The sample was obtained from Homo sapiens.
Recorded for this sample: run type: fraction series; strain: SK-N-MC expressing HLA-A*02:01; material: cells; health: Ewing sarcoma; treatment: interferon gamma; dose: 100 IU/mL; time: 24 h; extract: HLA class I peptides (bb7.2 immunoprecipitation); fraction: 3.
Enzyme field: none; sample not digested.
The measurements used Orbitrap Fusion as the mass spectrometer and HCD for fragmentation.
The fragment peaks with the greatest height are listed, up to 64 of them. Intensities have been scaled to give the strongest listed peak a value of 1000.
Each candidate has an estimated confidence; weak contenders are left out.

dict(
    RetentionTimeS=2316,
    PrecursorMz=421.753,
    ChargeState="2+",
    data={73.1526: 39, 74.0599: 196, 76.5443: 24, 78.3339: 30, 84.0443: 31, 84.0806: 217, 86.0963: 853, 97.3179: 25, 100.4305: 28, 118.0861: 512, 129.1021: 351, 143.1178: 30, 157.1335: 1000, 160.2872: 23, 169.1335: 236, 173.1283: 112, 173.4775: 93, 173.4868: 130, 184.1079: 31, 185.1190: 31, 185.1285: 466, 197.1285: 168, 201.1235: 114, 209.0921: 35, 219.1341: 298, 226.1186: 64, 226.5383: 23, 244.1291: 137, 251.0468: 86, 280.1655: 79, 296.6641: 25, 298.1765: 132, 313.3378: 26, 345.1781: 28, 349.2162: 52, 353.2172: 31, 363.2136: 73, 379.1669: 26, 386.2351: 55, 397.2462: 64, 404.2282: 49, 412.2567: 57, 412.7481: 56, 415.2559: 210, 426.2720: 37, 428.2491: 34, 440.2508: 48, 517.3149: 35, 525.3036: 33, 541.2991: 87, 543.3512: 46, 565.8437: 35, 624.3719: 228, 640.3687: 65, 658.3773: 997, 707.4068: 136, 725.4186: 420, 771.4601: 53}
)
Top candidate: ALDKPVTV
Conf.: almost certain, 99%
Modified residues: none
Monoisotopic mass: 841.4909 Da
Matched intensity: 81%
Bond coverage: 7 of 7
Protein match: Cadherin EGF LAG seven-pass G-type receptor 2 (CELSR2, Q9HCU4)
Protein positions: 2297-2304
Species: Homo sapiens
Neutral mass: 841.491 Da
Order taken from the database: none
Interpreted peaks: 118.0861 (y1); 219.1341 (y2); 415.2559 (y4); 543.3512 (y5); 658.3773 (y6); 771.4601 (y7); 386.2351 (y7^2+); 185.1285 (b2); 428.2491 (b4); 525.3036 (b5); 624.3719 (b6); 725.4186 (b7); 363.2136 (b7^2+); 201.1235 (y2-H2O); 397.2462 (y4-H2O); 640.3687 (y6-H2O); 707.4068 (b7-H2O); 157.1335 (a2); 412.7481 (parent-H2O^2+); 169.1335 (int PV-CO); 197.1285 (int PV); 244.1291 (int DK); 280.1655 (int PVT-H2O); 298.1765 (int PVT); 426.2720 (int KPVT); 440.2508 (int DKPV); 74.0599 (imm. T); 84.0806 (imm. K-NH3); 86.0963 (imm. L/I)